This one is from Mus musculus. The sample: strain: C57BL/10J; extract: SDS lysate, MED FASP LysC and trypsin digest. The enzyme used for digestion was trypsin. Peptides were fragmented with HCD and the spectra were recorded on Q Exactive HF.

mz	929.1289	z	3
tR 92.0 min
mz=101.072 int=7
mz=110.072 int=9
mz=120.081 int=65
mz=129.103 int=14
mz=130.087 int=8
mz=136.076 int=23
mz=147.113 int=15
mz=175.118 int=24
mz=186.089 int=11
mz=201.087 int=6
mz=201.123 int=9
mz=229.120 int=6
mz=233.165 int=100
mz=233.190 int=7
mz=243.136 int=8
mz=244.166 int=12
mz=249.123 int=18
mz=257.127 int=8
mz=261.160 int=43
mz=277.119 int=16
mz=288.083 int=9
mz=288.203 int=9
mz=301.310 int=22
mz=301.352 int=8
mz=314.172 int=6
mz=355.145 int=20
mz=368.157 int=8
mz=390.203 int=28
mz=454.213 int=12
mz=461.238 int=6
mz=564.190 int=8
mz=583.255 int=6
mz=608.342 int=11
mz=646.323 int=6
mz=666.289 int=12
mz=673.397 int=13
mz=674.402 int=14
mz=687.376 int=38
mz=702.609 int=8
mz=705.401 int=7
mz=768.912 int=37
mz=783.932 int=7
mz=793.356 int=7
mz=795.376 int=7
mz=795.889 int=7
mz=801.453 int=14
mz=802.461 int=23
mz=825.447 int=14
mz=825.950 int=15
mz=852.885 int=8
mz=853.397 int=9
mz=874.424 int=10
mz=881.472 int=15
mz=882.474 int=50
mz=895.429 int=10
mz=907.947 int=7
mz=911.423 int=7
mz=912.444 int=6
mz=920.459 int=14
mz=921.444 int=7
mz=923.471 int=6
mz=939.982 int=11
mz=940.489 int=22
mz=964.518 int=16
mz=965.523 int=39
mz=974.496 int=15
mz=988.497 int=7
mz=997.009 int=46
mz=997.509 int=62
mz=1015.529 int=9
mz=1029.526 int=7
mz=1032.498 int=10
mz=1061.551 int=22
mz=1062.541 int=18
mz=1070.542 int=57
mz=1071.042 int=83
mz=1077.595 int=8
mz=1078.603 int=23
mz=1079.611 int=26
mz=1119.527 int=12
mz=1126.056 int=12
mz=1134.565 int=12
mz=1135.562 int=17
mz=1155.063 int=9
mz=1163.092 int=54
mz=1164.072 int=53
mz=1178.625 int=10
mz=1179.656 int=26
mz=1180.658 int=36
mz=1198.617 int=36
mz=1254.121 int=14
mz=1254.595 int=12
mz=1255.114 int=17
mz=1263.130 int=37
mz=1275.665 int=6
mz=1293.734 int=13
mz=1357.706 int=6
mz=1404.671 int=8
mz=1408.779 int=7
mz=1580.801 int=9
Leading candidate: FIEAGQFNDNLYGTSIQSVRAVAER, 90%
Formula: C122H189N35O40 | Intensity explained: 55% | Organism: Mus musculus
Annotation: [(175.118, "y1"), (608.342, "y11++"), (687.376, "y13++"), (768.912, "y14++"), (825.447, "y15++"), (882.474, "y16++"), (939.982, "y17++"), (997.009, "y18++"), (1070.542, "y19++"), (1134.565, "y20++"), (1163.092, "y21++"), (1198.617, "y22++"), (1263.130, "y23++"), (261.160, "b2"), (390.203, "b3"), (461.238, "b4"), (646.323, "b6"), (229.120, "y4-NH3++"), (988.497, "y18-NH3++"), (1061.551, "y19-H2O++"), (1126.056, "y20-NH3++"), (1254.121, "y23-H2O++"), (1254.595, "y23-NH3++"), (233.165, "a2"), (923.471, "prec-NH3+++"), (186.089, "GQ internal"), (201.087, "EA internal"), (201.123, "SI internal"), (243.136, "IE internal"), (314.172, "IEA internal"), (101.072, "imm Q"), (120.081, "imm F"), (136.076, "imm Y"), (825.950, "y15++ isotope"), (940.489, "y17++ isotope"), (997.509, "y18++ isotope"), (1071.042, "y19++ isotope")]
Likely also present: FEDGDLTLYQSNAILR, 2+, precursor 927.97. Ions: b2 277.119, y2 288.203, b5 564.190, y6 673.397, y7 801.453, y8 964.518